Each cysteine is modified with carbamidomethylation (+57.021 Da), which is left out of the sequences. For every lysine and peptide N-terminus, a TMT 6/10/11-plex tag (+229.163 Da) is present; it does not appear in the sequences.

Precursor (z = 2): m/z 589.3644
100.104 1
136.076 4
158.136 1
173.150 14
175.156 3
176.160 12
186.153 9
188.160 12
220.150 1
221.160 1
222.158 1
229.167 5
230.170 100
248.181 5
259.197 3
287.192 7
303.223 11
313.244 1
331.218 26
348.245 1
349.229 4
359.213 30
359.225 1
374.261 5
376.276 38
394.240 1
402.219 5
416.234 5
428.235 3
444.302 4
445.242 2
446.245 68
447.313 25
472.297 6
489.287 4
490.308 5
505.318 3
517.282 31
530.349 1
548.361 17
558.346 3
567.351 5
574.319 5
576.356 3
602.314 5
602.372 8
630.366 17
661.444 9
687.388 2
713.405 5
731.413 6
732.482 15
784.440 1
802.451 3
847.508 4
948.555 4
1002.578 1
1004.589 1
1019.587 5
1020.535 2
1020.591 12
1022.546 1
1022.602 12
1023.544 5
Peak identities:
376.276  y1 +K
447.313  y2 +A
548.361  y3 +T
661.444  y4 +L
732.482  y5 +A
847.508  y6 +D
331.218  b1 +T
446.245  b2 +D
517.282  b3 +A
630.366  b4 +L
731.413  b5 +T
802.451  b6 +A
530.349  y3-H2O
428.235  b2-H2O
713.405  b5-H2O
784.440  b6-H2O
303.223  a1
489.287  a3
602.372  a4
230.170  tag ion
Best candidate: TDALTAK
P(correct): 99%
Close rivals: n/a
Modifications: only the fixed ones
Chemical formula: C46[13C]8H94N10[15N]2O16
Calculated monoisotopic mass: 1176.7120 Da
Matched intensity: 64%
Residues whose order the peaks leave open: none

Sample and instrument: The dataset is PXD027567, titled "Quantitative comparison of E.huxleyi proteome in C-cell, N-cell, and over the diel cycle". The biological source of the sample is Emiliania huxleyi. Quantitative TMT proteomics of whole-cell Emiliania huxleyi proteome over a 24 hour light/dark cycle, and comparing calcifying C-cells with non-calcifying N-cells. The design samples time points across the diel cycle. Protease: trypsin. MS instrument: Q Exactive HF | fragmentation: HCD.